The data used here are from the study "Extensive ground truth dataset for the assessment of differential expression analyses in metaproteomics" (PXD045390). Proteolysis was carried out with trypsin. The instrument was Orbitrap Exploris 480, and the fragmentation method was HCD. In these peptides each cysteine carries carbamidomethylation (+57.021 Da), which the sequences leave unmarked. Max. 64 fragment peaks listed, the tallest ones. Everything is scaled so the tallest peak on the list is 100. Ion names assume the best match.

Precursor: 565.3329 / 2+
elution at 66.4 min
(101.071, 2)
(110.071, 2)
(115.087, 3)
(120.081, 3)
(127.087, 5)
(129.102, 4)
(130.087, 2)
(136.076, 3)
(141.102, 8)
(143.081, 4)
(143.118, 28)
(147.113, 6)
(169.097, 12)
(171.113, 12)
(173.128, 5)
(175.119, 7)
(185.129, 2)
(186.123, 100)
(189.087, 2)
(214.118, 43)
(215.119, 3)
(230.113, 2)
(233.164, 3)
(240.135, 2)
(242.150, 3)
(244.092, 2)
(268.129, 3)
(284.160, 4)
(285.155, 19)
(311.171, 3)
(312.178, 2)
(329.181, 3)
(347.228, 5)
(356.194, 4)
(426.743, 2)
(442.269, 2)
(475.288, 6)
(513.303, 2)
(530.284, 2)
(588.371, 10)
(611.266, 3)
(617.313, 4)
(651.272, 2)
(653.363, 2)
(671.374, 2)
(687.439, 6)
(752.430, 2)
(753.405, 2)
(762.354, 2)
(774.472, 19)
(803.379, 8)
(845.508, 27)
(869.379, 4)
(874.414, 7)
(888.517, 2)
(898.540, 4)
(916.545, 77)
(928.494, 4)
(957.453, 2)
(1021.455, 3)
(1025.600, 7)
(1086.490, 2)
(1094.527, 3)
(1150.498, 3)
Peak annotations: 147.113 (y1 +K) | 347.228 (y3 +TV) | 475.288 (y4 +Q) | 588.371 (y5 +I) | 687.439 (y6 +V) | 774.472 (y7 +S) | 845.508 (y8 +A) | 916.545 (y9 +A) | 214.118 (b2 +NV) | 285.155 (b3 +A) | 356.194 (b4 +A) | 129.102 (y1-H2O) | 130.087 (y1-NH3) | 898.540 (y9-H2O) | 268.129 (b3-NH3) | 186.123 (a2) | 115.087 (int(AA-CO)) | 143.081 (int(AA)) | 230.113 (int(QT)) | 242.150 (int(IQ)) | 311.171 (int(QTV-H2O)) | 329.181 (int(QTV)) | 101.071 (imm. Q)
Peptide candidates:
1) NVAASVIQTVK: 0.99
Calculated mass: 1128.6503 Da
Matched intensity: 67%
Stretches of unproven order: N1-V2, T9-V10
Probable co-eluting peptide: AVSTLAEM(ox)AGESAFHR (3+), giving 171.113 (b2) | 175.119 (y1) | 312.178 (y2) | 530.284 (y4) | 617.313 (y5) | 803.379 (y7) | 874.414 (y8) | 1021.455 (y9) | 1150.498 (y10)